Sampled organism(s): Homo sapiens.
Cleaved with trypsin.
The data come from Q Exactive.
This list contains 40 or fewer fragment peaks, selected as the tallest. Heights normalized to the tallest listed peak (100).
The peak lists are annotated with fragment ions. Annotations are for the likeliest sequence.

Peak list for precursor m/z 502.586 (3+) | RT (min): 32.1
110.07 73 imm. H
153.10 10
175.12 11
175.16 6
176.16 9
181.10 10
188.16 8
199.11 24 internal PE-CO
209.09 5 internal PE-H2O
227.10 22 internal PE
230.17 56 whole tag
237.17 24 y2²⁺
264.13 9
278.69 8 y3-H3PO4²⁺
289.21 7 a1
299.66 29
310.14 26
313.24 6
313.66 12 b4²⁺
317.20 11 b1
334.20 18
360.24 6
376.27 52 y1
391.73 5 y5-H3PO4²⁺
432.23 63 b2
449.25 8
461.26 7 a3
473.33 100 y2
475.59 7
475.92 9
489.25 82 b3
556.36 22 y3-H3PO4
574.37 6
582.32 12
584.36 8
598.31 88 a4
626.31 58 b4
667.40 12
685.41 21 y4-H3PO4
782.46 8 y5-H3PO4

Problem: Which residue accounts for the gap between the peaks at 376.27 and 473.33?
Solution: The spacing of 97.06 matches proline (P), whose residue mass is 97.05.

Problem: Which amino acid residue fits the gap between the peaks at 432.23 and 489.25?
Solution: The gap comes to 57.02. The residue that fits is glycine (G), residue mass 57.02.

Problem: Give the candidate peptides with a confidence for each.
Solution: [+229.1629]-SDGHPET[+79.9663]PK[+229.1629]
ID confidence: 0.99

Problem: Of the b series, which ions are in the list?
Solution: b1, b2, b3 and b4.

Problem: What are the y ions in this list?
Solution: y1 and y2.

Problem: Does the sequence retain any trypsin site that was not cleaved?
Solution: The peptide contains none.

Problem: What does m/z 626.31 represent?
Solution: m/z 626.31 is due to b4, that is, the first 4 residues (SDGH), charge 1+.